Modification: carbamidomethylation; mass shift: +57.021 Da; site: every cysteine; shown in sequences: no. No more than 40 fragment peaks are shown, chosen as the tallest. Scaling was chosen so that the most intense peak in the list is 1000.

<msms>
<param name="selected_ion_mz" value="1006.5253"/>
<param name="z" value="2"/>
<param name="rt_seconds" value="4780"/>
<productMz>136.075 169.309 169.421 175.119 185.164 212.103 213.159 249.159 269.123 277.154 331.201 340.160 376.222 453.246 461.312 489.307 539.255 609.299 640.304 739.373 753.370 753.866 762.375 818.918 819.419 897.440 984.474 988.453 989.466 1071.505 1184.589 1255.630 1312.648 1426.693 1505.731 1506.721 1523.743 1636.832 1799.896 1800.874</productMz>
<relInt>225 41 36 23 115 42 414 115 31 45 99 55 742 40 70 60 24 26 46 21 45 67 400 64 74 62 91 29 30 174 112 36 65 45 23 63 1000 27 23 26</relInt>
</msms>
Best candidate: VIYIPNGALSSGTVTNYSR (prob. 0.99)
Modifications: none
Calculated mass: 2011.0375 Da
Precursor mass error: -0.7 ppm
Share of listed intensity explained: 94%
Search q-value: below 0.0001
Order not shown by the fragments: V1-I2, G12-T13, N16-S18
Fragment assignments:
m/z 136.075: imm Y
m/z 175.119: y1
m/z 185.164: a2
m/z 212.103: int. PN
m/z 213.159: b2
m/z 249.159: int. IY-CO
m/z 269.123: int. PNG
m/z 277.154: int. IY
m/z 340.160: int. PNGA
m/z 376.222: b3
m/z 453.246: int. PNGAL
m/z 461.312: a4
m/z 489.307: b4
m/z 539.255: y4
m/z 640.304: y5
m/z 739.373: y6
m/z 753.370: y15-H2O++
m/z 753.866: y15-NH3++
m/z 762.375: y15++
m/z 818.918: y16++
m/z 819.419: y16++ isotope
m/z 897.440: y8
m/z 984.474: y9
m/z 1071.505: y10
m/z 1184.589: y11
m/z 1255.630: y12
m/z 1312.648: y13
m/z 1426.693: y14
m/z 1505.731: y15-H2O
m/z 1506.721: y15-NH3
m/z 1523.743: y15
m/z 1636.832: y16
m/z 1799.896: y17

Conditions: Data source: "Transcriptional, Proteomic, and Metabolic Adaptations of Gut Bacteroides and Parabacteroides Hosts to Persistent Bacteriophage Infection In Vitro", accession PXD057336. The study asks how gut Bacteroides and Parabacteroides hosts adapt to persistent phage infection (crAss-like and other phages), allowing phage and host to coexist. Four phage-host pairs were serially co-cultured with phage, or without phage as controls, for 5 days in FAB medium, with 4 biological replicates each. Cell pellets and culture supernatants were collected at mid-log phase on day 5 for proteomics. Protein digestion was performed with trypsin. Tandem mass spectra were obtained on Orbitrap Exploris 480 by means of HCD fragmentation.